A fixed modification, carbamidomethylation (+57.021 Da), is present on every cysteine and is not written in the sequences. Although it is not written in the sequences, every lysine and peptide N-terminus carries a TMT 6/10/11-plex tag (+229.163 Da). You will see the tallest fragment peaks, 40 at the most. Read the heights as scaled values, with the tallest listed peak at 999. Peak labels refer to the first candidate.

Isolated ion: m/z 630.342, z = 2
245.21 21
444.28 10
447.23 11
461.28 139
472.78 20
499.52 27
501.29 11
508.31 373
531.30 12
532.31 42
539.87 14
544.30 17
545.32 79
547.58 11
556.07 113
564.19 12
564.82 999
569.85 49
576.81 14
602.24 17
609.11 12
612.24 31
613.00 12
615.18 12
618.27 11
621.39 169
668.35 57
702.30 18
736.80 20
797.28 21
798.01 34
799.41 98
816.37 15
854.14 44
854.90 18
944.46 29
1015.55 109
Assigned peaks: y2 (245.21), y4 (444.28), b3 (461.28), precursor-H2O^2+ (621.39), y8 (799.41), b7 (816.37), b8 (944.46), b9 (1015.55)
Top hit: SGSPGSNQALL [0.99]
PTMs: only the fixed ones
Share of listed intensity explained: 22%
Bonds covered: 4 of 10
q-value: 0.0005
Protein: Leucine-rich PPR motif-containing protein, mitochondrial (Lrpprc, Q5SGE0)
Residues: 114-124
Taxon: Rattus norvegicus
Order taken from the database: S1-S3, P4-N7

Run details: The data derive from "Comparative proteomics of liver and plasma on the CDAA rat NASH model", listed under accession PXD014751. The sample derives from Rattus norvegicus. Conditions of this sample: strain: Han Wistar (RjHan:WI); time: 12 weeks on diet; diet: CDAA and CSAA animals mixed in one TMT plex. Digestion of the proteins employed trypsin. Fragmentation by CID; spectra measured on Orbitrap Fusion Lumos. Low-resolution MS/MS; allow 0.5 m/z on fragment masses.